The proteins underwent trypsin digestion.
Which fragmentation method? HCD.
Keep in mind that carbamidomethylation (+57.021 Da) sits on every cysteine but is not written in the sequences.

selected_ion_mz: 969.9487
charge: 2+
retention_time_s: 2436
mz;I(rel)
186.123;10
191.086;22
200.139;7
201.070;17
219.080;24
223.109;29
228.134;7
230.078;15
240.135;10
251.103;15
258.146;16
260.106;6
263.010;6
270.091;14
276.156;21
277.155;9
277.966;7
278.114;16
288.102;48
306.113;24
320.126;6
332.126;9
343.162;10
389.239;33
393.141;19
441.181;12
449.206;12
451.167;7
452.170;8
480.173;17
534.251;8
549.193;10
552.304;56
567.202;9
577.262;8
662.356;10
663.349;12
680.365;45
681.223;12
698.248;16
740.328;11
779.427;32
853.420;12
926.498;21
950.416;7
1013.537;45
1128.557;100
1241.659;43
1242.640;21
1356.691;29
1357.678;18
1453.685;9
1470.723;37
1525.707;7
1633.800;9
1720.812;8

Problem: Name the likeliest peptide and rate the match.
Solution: MSSYNDIDSFVQYLEK
Confidence in the match: 99%

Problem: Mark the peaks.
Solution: 276.156 y2, 389.239 y3, 552.304 y4, 680.365 y5, 779.427 y6, 926.498 y7, 1013.537 y8, 1128.557 y9, 1241.659 y10, 1356.691 y11, 1470.723 y12, 1633.800 y13, 1720.812 y14, 219.080 b2, 306.113 b3, 698.248 b6, 258.146 y2-18, 662.356 y5-18, 1453.685 y12-17, 201.070 b2-18, 288.102 b3-18, 451.167 b4-18, 681.223 b6-17, 191.086 a2, 278.114 a3, 200.139 internal VQ-28, 223.109 internal SY-28, 228.134 internal VQ, 230.078 internal ND, 251.103 internal SY, 277.155 internal YL, 343.162 internal NDI, 393.141 internal YND, 449.206 internal DSFV, 480.173 internal SYND